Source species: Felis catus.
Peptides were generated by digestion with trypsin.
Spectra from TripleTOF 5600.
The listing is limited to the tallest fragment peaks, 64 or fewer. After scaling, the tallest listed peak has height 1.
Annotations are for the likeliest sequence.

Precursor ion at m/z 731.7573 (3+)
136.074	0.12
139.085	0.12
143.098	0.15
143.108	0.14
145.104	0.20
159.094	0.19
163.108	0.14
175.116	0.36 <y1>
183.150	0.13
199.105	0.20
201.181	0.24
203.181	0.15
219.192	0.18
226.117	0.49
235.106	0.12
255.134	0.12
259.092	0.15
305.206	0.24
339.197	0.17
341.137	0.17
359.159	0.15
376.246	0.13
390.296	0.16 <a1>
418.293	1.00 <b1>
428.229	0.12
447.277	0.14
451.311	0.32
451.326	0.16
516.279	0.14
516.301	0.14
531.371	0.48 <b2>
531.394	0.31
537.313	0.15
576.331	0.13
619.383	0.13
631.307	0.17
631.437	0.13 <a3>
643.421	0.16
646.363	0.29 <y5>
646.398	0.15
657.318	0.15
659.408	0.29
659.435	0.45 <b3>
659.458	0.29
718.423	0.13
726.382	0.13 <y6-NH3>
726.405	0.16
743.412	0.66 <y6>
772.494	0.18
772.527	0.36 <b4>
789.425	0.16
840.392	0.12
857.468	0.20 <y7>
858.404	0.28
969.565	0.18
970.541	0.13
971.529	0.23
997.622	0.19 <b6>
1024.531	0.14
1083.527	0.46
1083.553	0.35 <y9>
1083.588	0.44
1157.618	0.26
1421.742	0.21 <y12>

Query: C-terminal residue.
Arginine, i.e. R.

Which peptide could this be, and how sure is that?
[+304.2054]-LIQIPQLPENPPNFLR
Conf.: 0.99
Lower-ranked matches: -

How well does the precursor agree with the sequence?
m/z calculated: 731.7614. Resulting error: -5.6 ppm.